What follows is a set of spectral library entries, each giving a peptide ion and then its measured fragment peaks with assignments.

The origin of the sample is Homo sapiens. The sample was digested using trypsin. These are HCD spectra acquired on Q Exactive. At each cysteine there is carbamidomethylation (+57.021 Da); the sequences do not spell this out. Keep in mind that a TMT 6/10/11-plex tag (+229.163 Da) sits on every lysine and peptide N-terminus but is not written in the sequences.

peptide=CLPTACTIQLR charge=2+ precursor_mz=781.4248
133.043 [39](Imm-C(cam))  158.092 [65](y1-NH3)  175.119 [231](y1)  176.160 [54]  178.186 [64]  188.160 [43]
230.170 [319](intact tag)  362.207 [292](a1)  376.277 [54]  377.711 [63]  390.202 [727](b1)  406.266 [45]
412.276 [43]  430.176 [42](int. PTAC)  434.261 [88]  475.291 [182](a2)  503.286 [273](b2)  507.314 [59]
513.214 [54]  521.084 [1000]  535.309 [105]  630.394 [43](y5)  701.388 [75](b4)  759.411 [47]
772.424 [146](b5)  790.426 [42](y6)  841.447 [43]  861.463 [62](y7)  932.455 [80](b6)  962.510 [61](y8)
1015.539 [40]  1033.503 [115](b7)  1059.563 [541](y9)  1146.587 [42](b8)  1172.646 [168](y10)  1332.676 [101]
1386.687 [44]  1403.713 [293]  1406.724 [77]  1407.721 [137]
Match probability: 99%

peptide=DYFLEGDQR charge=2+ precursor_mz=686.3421
110.071 [29]  116.071 [32]  120.081 [46](Imm-F)  158.092 [55](y1-NH3)  175.119 [281](y1)  178.191 [44]
230.170 [242](intact tag)  248.181 [40]  252.098 [34]  268.141 [62]  269.125 [70]  273.213 [94]
285.167 [51](y2-H2O)  286.151 [152](y2-NH3)  303.178 [1000](y2)  304.162 [35]  345.198 [229](b1)  376.276 [33]
475.226 [99](y4)  480.266 [87](a2)  508.262 [204](b2)  627.335 [95](a3)  654.346 [488]  655.331 [320](b3)
717.354 [32](y6)  740.420 [52](a4)  768.414 [180](b4)  864.422 [43](y7)  869.463 [29](a5)  891.444 [34]
897.457 [120](b5)  954.477 [39](b6)  1027.485 [161](y8)  1069.505 [236](b7)  1149.555 [70]  1152.565 [50]
1213.549 [81]  1214.546 [81]  1216.559 [62]  1217.555 [66]
Match probability: 99%

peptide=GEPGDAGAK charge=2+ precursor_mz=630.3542
110.071 [391]  156.077 [74]  173.150 [64]  175.119 [209]  178.186 [411]  178.193 [156]
209.140 [75]  230.170 [544](intact tag)  237.134 [94]  248.181 [207]  270.109 [92](int. PGD)  287.192 [170](b1)
312.178 [436]  376.276 [223](y1)  388.240 [585](a2)  416.234 [792](b2)  435.236 [141]  447.313 [104](y2)
504.335 [208](y3)  513.288 [63](b3)  575.372 [699](y4)  621.351 [71](prec-H2O++)  685.337 [723](b5)  690.354 [156]
690.398 [73](y5)  726.353 [123]  747.420 [167](y6)  756.374 [106](b6)  813.396 [123](b7)  825.422 [113]
844.474 [891](y7)  856.439 [69](a8)  884.434 [97](b8)  902.441 [95]  1030.537 [148]  1087.567 [115]
1101.580 [182]  1102.573 [190]  1104.584 [111]  1105.581 [1000]
Match probability: 99%

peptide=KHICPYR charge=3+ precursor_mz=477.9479
110.071 [99](Imm-H)  175.119 [102](y1)  178.189 [390]  230.170 [167](intact tag)  233.128 [23]  248.181 [116]
280.221 [25]  348.750 [73]  362.748 [52](b2++)  367.229 [40]  376.277 [36]  405.292 [34]
416.235 [55]  419.290 [45](b3++)  421.834 [47]  435.235 [38](y3)  439.844 [242]  441.801 [27]
453.801 [23]  459.813 [40]  463.626 [79]  485.308 [46]  495.325 [27]  495.834 [1000]
495.863 [31]  499.305 [70](b4++)  505.321 [31]  521.304 [38]  587.431 [26](b1)  588.356 [31]
595.267 [55](y4)  637.358 [68]  638.862 [84]  639.361 [85]  708.350 [27](y5)  845.412 [39](y6)
1115.580 [25]  1117.583 [21]  1121.602 [39]  1123.593 [34]
Match probability: 98%

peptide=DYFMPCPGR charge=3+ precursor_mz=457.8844
104.053 [248](Imm-M)  115.087 [128]  120.081 [399](Imm-F)  133.043 [42](Imm-C(cam))  136.076 [72](Imm-Y)  155.081 [47](int. PG)
158.092 [104](y1-NH3)  172.108 [108]  175.119 [349](y1)  178.184 [51]  178.191 [158]  203.118 [42]
215.114 [59](y2-NH3)  230.096 [207](int. PC-CO)  230.170 [152](intact tag)  232.141 [46](y2)  248.181 [40]  258.091 [197](int. PC)
269.161 [84]  273.213 [69]  293.642 [75](y5++)  312.167 [353](y3-NH3)  329.193 [515](y3)  329.239 [43]
344.214 [44]  345.198 [764](b1)  345.217 [51]  376.276 [46]  430.307 [45]  442.323 [40]
472.198 [64](y4-NH3)  480.267 [465](a2)  489.224 [244](y4)  508.262 [1000](b2)  569.250 [57](y5-NH3)  586.278 [890](y5)
627.336 [500](a3)  655.331 [669](b3)  758.378 [55](a4)  786.372 [76](b4)
Match probability: 99%